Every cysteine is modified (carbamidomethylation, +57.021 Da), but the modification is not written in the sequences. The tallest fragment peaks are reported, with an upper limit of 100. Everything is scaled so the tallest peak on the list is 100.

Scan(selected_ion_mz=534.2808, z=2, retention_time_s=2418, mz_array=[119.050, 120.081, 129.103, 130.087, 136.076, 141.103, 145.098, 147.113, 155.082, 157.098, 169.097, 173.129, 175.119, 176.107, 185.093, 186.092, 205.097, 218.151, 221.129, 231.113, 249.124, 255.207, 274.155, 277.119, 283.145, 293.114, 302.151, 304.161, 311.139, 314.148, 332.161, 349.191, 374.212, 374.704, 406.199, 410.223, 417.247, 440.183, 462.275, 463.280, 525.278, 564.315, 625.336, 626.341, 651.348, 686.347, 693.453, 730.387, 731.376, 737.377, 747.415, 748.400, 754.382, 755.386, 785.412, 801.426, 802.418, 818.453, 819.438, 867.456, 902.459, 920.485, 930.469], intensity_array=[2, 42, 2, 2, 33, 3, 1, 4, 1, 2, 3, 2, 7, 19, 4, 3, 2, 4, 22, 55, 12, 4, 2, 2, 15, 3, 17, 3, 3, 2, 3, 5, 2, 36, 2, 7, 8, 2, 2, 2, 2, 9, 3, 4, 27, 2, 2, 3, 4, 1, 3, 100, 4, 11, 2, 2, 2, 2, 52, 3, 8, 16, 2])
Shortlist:
#1 FTAPSFIQ[Deamidated]R | 99%
Monoisotopic mass: 1066.5447 Da
Intensity explained: 73%
Residues whose order the peaks leave open: none
Identified fragments: 175.119 y1 | 304.161 y2 | 417.247 y3 | 564.315 y4 | 651.348 y5 | 748.400 y6 | 374.704 y6++ | 819.438 y7 | 410.223 y7++ | 920.485 y8 | 249.124 b2 | 730.387 y6-H2O | 731.376 y6-NH3 | 801.426 y7-H2O | 802.418 y7-NH3 | 231.113 b2-H2O | 302.151 b3-H2O | 221.129 a2 | 525.278 parent-H2O++ | 141.103 AP-CO internal | 157.098 PS-CO internal | 169.097 AP internal | 185.093 PS internal | 314.148 PSF-H2O internal | 332.161 PSF internal | 120.081 immonium F

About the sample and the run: The specimen is from Homo sapiens. Proteolysis was carried out with trypsin. Fragment ions were generated by HCD.